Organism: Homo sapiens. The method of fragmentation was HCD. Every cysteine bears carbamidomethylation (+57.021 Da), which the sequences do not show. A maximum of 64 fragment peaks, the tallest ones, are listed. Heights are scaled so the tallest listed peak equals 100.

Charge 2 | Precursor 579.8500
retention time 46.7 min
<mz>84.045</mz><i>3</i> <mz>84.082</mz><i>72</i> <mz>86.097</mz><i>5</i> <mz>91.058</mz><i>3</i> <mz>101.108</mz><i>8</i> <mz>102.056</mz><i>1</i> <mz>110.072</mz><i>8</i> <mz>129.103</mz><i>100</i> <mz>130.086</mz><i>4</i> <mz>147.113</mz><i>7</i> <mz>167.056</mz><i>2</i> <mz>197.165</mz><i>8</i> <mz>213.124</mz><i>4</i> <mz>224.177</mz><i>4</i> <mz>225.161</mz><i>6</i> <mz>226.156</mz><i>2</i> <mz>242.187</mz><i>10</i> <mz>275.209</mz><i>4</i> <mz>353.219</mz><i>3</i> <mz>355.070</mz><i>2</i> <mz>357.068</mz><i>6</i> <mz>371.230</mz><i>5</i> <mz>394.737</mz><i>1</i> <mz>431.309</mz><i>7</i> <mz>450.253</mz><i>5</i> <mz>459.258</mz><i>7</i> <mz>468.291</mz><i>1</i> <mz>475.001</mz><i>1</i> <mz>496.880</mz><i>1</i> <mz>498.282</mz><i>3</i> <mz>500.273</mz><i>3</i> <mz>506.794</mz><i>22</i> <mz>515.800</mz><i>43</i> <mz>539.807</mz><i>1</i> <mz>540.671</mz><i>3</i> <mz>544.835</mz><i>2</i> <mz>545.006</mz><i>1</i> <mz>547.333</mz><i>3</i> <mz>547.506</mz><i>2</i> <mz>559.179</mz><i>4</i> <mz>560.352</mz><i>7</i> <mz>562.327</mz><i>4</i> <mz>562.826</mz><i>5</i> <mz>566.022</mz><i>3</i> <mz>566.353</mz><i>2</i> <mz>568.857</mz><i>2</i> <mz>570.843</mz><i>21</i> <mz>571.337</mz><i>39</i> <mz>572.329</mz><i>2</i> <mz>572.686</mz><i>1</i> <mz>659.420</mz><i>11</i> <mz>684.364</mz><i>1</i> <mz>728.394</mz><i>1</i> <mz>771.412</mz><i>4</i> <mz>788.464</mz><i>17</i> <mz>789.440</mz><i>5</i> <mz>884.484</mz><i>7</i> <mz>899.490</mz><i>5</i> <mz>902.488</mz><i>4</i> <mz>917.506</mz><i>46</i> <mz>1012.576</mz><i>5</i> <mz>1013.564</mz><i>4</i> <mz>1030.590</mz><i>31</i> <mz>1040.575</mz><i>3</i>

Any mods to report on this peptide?
No modifications to list.

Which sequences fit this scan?
KLEEVERKK [secure]

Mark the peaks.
{"84.05": "imm E-H2O", "84.08": "imm K-NH3", "86.10": "imm L/I", "101.11": "a1", "102.06": "imm E", "129.10": "y1-H2O", "130.09": "y1-NH3", "147.11": "y1", "224.18": "b2-H2O", "225.16": "b2-NH3", "242.19": "b2", "275.21": "y2", "353.22": "b3-H2O", "371.23": "b3", "394.74": "y6++", "431.31": "y3", "450.25": "y7-H2O++", "459.26": "y7++", "498.28": "b8-NH3++", "500.27": "b4", "506.79": "b8++", "515.80": "y8++", "560.35": "y4", "570.84": "precursor-H2O++", "571.34": "precursor-NH3++", "659.42": "y5", "788.46": "y6", "884.48": "b7", "899.49": "y7-H2O", "917.51": "y7", "1012.58": "b8", "1013.56": "y8-NH3", "1030.59": "y8"}

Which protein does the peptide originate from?
Eukaryotic translation initiation factor 3 subunit A (EIF3A, Q14152), residues 850 to 858.

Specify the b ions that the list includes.
b2, b3, b4, b7 and b8.

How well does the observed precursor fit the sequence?
Theoretical m/z = 579.8457, thus error = +7.4 ppm.